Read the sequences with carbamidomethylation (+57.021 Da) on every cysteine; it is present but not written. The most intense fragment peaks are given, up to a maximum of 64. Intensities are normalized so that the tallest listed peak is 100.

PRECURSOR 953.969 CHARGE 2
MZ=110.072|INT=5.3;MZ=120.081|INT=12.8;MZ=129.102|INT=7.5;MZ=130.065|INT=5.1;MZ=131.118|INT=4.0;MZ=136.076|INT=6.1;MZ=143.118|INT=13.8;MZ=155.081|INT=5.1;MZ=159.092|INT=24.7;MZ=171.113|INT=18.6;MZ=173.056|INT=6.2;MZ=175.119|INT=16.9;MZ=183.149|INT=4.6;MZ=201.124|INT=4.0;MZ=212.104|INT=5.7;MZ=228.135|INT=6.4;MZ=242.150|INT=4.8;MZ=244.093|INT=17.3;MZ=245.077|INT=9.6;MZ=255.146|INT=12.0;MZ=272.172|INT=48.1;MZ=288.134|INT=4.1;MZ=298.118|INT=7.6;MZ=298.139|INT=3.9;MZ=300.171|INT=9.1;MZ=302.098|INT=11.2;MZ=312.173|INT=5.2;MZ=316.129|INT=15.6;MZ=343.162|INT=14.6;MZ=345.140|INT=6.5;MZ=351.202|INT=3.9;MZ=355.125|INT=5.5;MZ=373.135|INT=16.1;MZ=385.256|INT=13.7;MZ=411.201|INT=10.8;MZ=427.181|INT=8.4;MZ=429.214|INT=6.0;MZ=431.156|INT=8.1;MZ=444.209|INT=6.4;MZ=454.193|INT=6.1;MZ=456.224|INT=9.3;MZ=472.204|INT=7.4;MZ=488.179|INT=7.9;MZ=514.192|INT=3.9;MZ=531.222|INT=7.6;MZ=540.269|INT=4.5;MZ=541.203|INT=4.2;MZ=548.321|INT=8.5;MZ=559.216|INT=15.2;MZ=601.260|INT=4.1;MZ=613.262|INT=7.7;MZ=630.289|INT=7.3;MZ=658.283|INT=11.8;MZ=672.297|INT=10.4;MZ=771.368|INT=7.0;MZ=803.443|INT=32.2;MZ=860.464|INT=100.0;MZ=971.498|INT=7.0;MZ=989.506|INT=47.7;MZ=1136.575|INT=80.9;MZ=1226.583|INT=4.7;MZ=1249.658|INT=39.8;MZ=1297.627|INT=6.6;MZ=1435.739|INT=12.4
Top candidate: VAGDEWLFEGPGTYLPR
Confidence: secure, 99%
Backbone bonds with an ion: 13 of 16 | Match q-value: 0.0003
Fragment annotation: 860.46 y8, 1136.58 y10, 272.17 y2, 989.51 y9, 1249.66 y11, 803.44 y7, 159.09 imm(W), 171.11 b2, 244.09 int AGD, 175.12 y1, 373.14 int AGDE, 316.13 int EW, 343.16 b4, 143.12 a2, 385.26 y3, 120.08 imm(F), 1435.74 y12, 255.15 y2-NH3, 658.28 b6, 302.10 int GDE, 411.20 int EWL-H2O, 245.08 int DE, 300.17 int WL, 548.32 y4, 431.16 int DEW, 488.18 int GDEW, 298.12 int EW-H2O, 472.20 b5, 630.29 a6, 771.37 b7, 971.50 y9-H2O, 228.14 b3, 444.21 a5, 173.06 int GD, 454.19 b5-H2O, 136.08 imm(Y), 429.21 int EWL, 212.10 int GPG, 155.08 int GP, 288.13 int EW-CO

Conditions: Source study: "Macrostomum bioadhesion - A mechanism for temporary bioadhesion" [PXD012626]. Sample origin: Macrostomum lignano. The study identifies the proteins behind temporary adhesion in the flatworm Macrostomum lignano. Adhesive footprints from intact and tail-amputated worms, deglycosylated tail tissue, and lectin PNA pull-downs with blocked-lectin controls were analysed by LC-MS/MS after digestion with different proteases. Sample conditions: strain: DV1. The proteins were cleaved with trypsin. Instrument and fragmentation method: Q Exactive, HCD.